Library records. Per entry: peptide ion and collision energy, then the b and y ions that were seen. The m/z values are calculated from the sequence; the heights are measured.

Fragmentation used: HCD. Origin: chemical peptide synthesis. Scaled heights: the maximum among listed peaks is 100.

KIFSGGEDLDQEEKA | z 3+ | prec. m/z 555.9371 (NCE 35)
218.1499 | 63.4 = y2+; 242.1863 | 14.9 = b2+; 295.6685 | 0.8 = b6++; 302.6505 | 2.5 = y5++; 347.1925 | 30.5 = y3+; 360.1639 | 1.7 = y6++; 389.2547 | 27.5 = b3+; 416.7060 | 2.6 = y7++
417.7032 | 3.5 = b8++; 476.2351 | 22.0 = y4+; 476.2867 | 4.7 = b4+; 531.7587 | 0.7 = b10++; 533.3082 | 10.7 = b5+; 590.3297 | 21.9 = b6+; 604.2937 | 25.1 = y5+; 660.3093 | 1.1 = b12++
719.3206 | 61.0 = y6+; 832.4047 | 8.8 = y7+; 834.3992 | 100.0 = b8+; 1062.5103 | 6.4 = b10+; 1190.5688 | 1.4 = b11+

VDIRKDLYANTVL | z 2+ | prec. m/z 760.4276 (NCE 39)
132.1019 | 15.8 = y1+; 215.1026 | 33.9 = b2+; 231.1703 | 33.3 = y2+; 328.1867 | 4.1 = b3+; 364.2085 | 14.3 = b6++; 420.7505 | 11.0 = b7++; 484.2878 | 41.3 = b4+; 502.2822 | 16.0 = b8++
537.8007 | 21.0 = b9++; 594.8222 | 19.2 = b10++; 612.3828 | 13.9 = b5+; 645.3461 | 7.0 = b11++; 653.3799 | 5.4 = y11++; 727.4097 | 100.0 = b6+; 840.4938 | 55.7 = b7+; 1003.5571 | 49.9 = b8+
1074.5942 | 41.8 = b9+; 1188.6372 | 28.3 = b10+; 1289.6848 | 9.7 = b11+

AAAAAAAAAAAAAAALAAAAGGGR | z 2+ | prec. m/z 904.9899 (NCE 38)
143.0815 | 8.3 = b2+; 175.1190 | 13.4 = y1+; 214.1186 | 35.8 = b3+; 285.1557 | 63.0 = b4+; 346.1833 | 9.5 = y4+; 356.1928 | 77.3 = b5+; 417.2205 | 10.9 = y5+; 427.2299 | 100.0 = b6+
488.2576 | 12.0 = y6+; 498.2671 | 86.6 = b7+; 559.2947 | 15.6 = y7+; 569.3042 | 65.4 = b8+; 630.3318 | 18.1 = y8+; 640.3413 | 49.2 = b9+; 711.3784 | 28.6 = b10+; 743.4158 | 12.6 = y9+
782.4155 | 14.2 = b11+; 814.4530 | 26.0 = y10+; 853.4526 | 9.1 = b12+; 885.4901 | 37.2 = y11+; 924.4897 | 3.0 = b13+; 956.5272 | 44.5 = y12+; 1027.5643 | 56.9 = y13+; 1098.6014 | 61.4 = y14+
1169.6385 | 60.1 = y15+; 1240.6757 | 55.9 = y16+; 1311.7128 | 42.8 = y17+; 1382.7499 | 31.8 = y18+; 1453.7870 | 14.6 = y19+; 1524.8241 | 4.6 = y20+

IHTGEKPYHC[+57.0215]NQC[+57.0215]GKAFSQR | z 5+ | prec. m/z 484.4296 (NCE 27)
175.1190 | 4.4 = y1+; 251.1503 | 54.3 = b2+; 269.1426 | 4.4 = y4++; 303.1775 | 4.4 = y2+; 304.6612 | 2.7 = y5++; 333.6821 | 3.6 = b6++; 352.1979 | 9.8 = b3+; 355.1822 | 11.3 = b9+++
368.7086 | 5.2 = y6++; 390.2096 | 34.8 = y3+; 397.2194 | 11.6 = y7++; 399.1927 | 6.8 = y10+++; 446.5400 | 7.1 = b11+++; 452.5363 | 16.3 = y11+++; 477.2347 | 31.8 = y8++; 489.2262 | 6.8 = b12+++
498.2226 | 18.1 = y12+++; 532.2696 | 15.9 = b9++; 537.2780 | 29.3 = y4+; 538.2620 | 36.8 = b5+; 541.2640 | 10.1 = y9++; 552.5770 | 10.9 = y13+++; 584.9280 | 100.0 = y14+++; 598.2855 | 17.6 = y10++
604.2753 | 8.9 = b15+++; 608.3151 | 29.2 = y5+; 627.9543 | 5.5 = b16+++; 669.3064 | 8.3 = b11++; 670.6405 | 4.4 = y16+++; 678.3008 | 26.0 = y11++; 689.6476 | 11.0 = y17+++; 723.3302 | 11.3 = y18+++
733.3357 | 6.0 = b12++; 746.8303 | 8.9 = y12++

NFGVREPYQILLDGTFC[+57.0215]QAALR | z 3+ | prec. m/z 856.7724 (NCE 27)
175.1190 | 14.5 = y1+; 262.1186 | 16.8 = b2+; 288.2030 | 19.4 = y2+; 319.1401 | 6.5 = b3+; 359.2401 | 14.6 = y3+; 430.2773 | 6.1 = y4+; 546.2671 | 81.9 = b9++; 558.3358 | 16.1 = y5+
602.8091 | 100.0 = b10++; 626.3112 | 5.5 = y11++; 659.3511 | 40.2 = b11++; 703.3522 | 10.1 = b6+; 715.8932 | 6.5 = b12++; 718.3665 | 43.8 = y6+; 773.4066 | 5.3 = b13++; 800.4050 | 5.9 = b7+
865.4349 | 39.5 = y7+; 963.4683 | 13.5 = b8+; 966.4825 | 23.1 = y8+; 1023.5040 | 65.4 = y9+; 1091.5269 | 53.4 = b9+; 1138.5310 | 79.8 = y10+; 1204.6110 | 40.9 = b10+; 1251.6150 | 43.0 = y11+
1317.6949 | 19.7 = b11+; 1364.6991 | 15.9 = y12+

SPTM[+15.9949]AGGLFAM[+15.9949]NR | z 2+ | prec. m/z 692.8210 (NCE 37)
175.1190 | 45.3 = y1+; 185.0921 | 100.0 = b2+; 286.1397 | 49.1 = b3+; 289.1619 | 25.6 = y2+; 433.1751 | 30.0 = b4+; 436.1973 | 13.6 = y3+; 504.2122 | 9.0 = b5+; 507.2344 | 38.1 = y4+
649.3050 | 10.3 = y12++; 654.3028 | 58.2 = y5+; 767.3868 | 17.1 = y6+; 824.4083 | 34.9 = y7+; 881.4298 | 96.8 = y8+; 952.4669 | 85.0 = y9+; 1099.5023 | 11.2 = y10+; 1200.5500 | 7.0 = y11+

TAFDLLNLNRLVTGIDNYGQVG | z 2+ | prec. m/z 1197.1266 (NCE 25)
303.1663 | 6.4 = y3+; 360.1878 | 4.7 = y4+; 523.2511 | 17.5 = y5+; 548.2715 | 6.0 = b5+; 637.2940 | 12.9 = y6+; 661.3555 | 6.9 = b6+; 752.3210 | 22.5 = y7+; 888.4825 | 7.3 = b8+
922.4265 | 18.6 = y9+; 1002.5255 | 13.8 = b9+; 1017.5364 | 50.2 = b18++; 1023.4742 | 41.5 = y10+; 1046.0471 | 6.9 = b19++; 1110.0764 | 6.1 = b20++; 1122.5426 | 6.2 = y11+; 1158.6266 | 18.7 = b10+
1159.6106 | 31.9 = b21++; 1271.7107 | 17.6 = b11+; 1370.7791 | 100.0 = b12+; 1471.8268 | 35.3 = b13+; 1641.9323 | 33.9 = b15+

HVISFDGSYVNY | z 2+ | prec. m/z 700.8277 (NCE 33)
182.0812 | 55.1 = y1+; 237.1346 | 49.4 = b2+; 296.1241 | 56.3 = y2+; 350.1767 | 5.3 = b6++; 350.2187 | 30.5 = b3+; 395.1925 | 12.2 = y3+; 437.2507 | 15.5 = b4+; 584.3191 | 8.0 = b5+
699.3461 | 36.0 = b6+; 756.3675 | 24.1 = b7+; 843.3995 | 100.0 = b8+; 1006.4629 | 71.4 = b9+; 1105.5312 | 30.8 = b10+